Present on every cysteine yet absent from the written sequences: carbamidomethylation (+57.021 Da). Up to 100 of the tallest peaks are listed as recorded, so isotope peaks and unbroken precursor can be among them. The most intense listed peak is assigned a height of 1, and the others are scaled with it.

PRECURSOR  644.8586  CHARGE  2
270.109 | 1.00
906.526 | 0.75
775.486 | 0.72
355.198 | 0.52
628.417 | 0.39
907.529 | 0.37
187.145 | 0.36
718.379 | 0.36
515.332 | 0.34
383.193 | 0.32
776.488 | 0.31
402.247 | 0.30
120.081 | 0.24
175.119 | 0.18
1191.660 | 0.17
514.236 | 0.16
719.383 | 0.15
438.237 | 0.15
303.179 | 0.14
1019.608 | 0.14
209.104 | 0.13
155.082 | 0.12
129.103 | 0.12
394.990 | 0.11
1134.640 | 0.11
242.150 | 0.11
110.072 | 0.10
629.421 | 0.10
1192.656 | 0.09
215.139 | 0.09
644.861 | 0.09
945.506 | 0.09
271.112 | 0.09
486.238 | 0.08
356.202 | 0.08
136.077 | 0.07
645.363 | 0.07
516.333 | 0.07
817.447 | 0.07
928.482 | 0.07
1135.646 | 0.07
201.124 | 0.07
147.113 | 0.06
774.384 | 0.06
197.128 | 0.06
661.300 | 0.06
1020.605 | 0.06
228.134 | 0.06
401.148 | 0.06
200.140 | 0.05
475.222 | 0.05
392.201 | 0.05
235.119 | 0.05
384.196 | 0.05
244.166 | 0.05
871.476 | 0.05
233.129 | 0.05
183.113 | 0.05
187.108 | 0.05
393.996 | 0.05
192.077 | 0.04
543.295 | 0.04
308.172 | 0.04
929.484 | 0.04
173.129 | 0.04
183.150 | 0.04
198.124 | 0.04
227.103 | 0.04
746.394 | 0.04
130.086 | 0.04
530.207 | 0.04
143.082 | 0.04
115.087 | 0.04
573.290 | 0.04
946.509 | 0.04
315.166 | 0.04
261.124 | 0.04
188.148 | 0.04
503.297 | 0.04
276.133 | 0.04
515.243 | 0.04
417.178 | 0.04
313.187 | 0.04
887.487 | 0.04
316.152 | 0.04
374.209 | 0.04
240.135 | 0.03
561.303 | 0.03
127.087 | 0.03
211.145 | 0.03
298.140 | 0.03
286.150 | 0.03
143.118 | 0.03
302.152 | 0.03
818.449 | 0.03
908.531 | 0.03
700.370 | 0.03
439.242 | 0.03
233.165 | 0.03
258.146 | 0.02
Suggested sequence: PGDIMFLLVQR, secure
Formula: C59H97N15O15S; Error: +1.3 ppm; Share of listed intensity explained: 66%; Backbone bonds with an ion: 10 of 10; Taxon: Homo sapiens; Observed mass: 1287.703 Da; Order taken from the database: none
Annotated peaks:
* 175.12 = y1
* 303.18 = y2
* 402.25 = y3
* 515.33 = y4
* 628.42 = y5
* 775.49 = y6
* 906.53 = y7
* 1019.61 = y8
* 1134.64 = y9
* 1191.66 = y10
* 155.08 = b2
* 270.11 = b3
* 383.19 = b4
* 514.24 = b5
* 661.30 = b6
* 774.38 = b7
* 286.15 = y2-NH3
* 127.09 = a2
* 355.20 = a4
* 486.24 = a5
* 746.39 = a7
* 644.86 = p 2+
* 200.14 = int. VQ-CO
* 228.13 = int. VQ
* 392.20 = int. IMF
* 417.18 = int. GDIM
* 120.08 = F immonium
* 271.11 = b3 iso1
* 356.20 = a4 iso1
* 384.20 = b4 iso1
* 515.24 = b5 iso1
* 516.33 = y4 iso1
* 629.42 = y5 iso1
* 645.36 = p 2+ iso1
* 776.49 = y6 iso1
* 907.53 = y7 iso1
* 908.53 = y7 iso2
* 1020.61 = y8 iso1
* 1135.65 = y9 iso1
* 1192.66 = y10 iso1

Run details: The sample material stems from Homo sapiens. Fragmentation by HCD.